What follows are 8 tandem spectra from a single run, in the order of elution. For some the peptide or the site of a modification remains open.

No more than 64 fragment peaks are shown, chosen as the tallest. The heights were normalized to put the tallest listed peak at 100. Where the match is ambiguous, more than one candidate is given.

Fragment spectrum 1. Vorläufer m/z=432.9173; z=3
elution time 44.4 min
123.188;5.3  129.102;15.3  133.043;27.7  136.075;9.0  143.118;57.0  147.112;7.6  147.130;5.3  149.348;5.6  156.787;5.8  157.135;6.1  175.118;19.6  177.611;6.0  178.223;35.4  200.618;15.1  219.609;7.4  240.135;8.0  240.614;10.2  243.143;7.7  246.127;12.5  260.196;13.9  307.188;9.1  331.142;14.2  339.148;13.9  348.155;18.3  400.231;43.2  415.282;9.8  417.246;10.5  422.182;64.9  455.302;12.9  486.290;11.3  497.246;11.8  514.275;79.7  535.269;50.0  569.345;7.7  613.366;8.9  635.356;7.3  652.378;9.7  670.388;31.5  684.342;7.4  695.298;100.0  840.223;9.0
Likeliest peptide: K(gg)LVNTINPGAR
Posterior probability: 99%
Runners-up: none
Mods: a diglycine remnant of ubiquitin on K1; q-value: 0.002; Measured neutral mass: 1295.730 Da; Residues the ladder does not order: K1-V3, P8-A10
Peak annotations: 514.275 [y5], 400.231 [y4], 670.388 [b5], 175.118 [y1], 200.618 [y4²⁺], 455.302 [b3], 497.246 [y5-NH3], 652.378 [b5-H2O], 569.345 [b4]

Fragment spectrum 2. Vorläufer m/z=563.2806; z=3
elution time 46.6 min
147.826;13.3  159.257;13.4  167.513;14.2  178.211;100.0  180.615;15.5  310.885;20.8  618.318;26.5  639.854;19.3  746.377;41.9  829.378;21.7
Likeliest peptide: AK(gg)EEQELQDIQSR
Posterior probability: 90%
Runners-up: none
Mods: a diglycine remnant of ubiquitin on K2; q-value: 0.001; Measured neutral mass: 1686.820 Da; Residues the ladder does not order: A1-E6, D9-R13
Peak annotations: 746.377 [y6], 618.318 [y5], 829.378 [b6]

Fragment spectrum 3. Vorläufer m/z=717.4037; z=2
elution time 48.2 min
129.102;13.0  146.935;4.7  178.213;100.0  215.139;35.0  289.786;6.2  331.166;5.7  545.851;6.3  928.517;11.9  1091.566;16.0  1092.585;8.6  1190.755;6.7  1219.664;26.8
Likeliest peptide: KLESK(gg)LDYKPV
Posterior probability: 85%
Runners-up: none
Mods: a diglycine remnant of ubiquitin on K5; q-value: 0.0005; Measured neutral mass: 1432.793 Da; Residues the ladder does not order: K1-D7, P10-V11
Peak annotations: 215.139 [y2], 1219.664 [b9], 1091.566 [b8], 928.517 [b7]

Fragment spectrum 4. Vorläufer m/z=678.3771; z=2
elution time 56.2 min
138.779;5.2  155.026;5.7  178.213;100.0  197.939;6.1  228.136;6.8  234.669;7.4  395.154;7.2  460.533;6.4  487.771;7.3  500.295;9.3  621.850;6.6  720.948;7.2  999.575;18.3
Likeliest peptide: LNEPIK(gg)VLC(cam)R
Posterior probability: 60%
Runners-up: none
Measured neutral mass: 1354.740 Da
Peak annotations: 999.575 [y7], 500.295 [y7²⁺], 228.136 [b2]

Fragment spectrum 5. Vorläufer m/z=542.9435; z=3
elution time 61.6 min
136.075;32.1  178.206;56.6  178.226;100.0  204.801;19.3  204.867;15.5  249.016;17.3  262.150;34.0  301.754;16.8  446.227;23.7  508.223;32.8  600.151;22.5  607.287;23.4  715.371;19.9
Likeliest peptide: K(gg)SAIIETYVMDSR
Posterior probability: 90%
Runners-up: none
Mods: a diglycine remnant of ubiquitin on K1; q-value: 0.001; Measured neutral mass: 1625.809 Da; Residues the ladder does not order: K1-Y8, M10-D11, S12-R13
Peak annotations: 262.150 [y2], 508.223 [y4], 136.075 [imm. Y], 607.287 [y5]

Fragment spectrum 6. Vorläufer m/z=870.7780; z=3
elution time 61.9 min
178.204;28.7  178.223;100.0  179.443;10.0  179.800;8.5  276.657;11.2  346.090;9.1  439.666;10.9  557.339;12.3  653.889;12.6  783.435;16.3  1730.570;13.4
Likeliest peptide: LSQPGQLMSQPSTASNSLPEPAK(gg)K
Posterior probability: 55%
Runners-up: LSQPGQLMSQPSTASNSLPEPAKK(gg) [5%]
Measured neutral mass: 2609.312 Da
Peak annotations, taking the likeliest candidate: 783.435 [y6], 557.339 [y4]

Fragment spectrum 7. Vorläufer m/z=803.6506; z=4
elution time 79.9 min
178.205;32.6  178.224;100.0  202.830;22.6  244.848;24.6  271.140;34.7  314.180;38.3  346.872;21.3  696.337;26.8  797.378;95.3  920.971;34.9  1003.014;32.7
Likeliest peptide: AK(gg)PEPDILEEEKIYAYPSNITSETGFR
Posterior probability: 60%
Runners-up: none
Measured neutral mass: 3210.573 Da
Peak annotations: 797.378 [y7], 314.180 [b2], 920.971 [b15²⁺], 696.337 [y6]

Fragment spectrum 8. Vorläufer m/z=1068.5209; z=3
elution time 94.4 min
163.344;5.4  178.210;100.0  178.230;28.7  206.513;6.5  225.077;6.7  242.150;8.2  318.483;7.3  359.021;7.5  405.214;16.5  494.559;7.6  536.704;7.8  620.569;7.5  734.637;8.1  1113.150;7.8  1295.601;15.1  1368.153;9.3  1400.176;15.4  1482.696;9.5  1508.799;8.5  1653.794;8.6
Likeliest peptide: QLYPSC(cam)SFIQNLVSASLGSTSK(gg)NTSPM(ox)R
Posterior probability: 60%
Runners-up: none
Measured neutral mass: 3202.541 Da
Peak annotations: 405.214 [b3], 1400.176 [y25²⁺], 1295.601 [y11], 1653.794 [y15], 242.150 [b2]

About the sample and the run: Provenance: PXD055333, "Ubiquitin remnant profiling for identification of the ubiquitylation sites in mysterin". Species sampled: Homo sapiens. Recorded for this sample: strain: HEK293T; material: cells; extract: K-ε-GG ubiquitin remnant peptide enrichment. Proteolytic enzyme: trypsin. MS2 spectra: HCD, acquired on Orbitrap Fusion Lumos.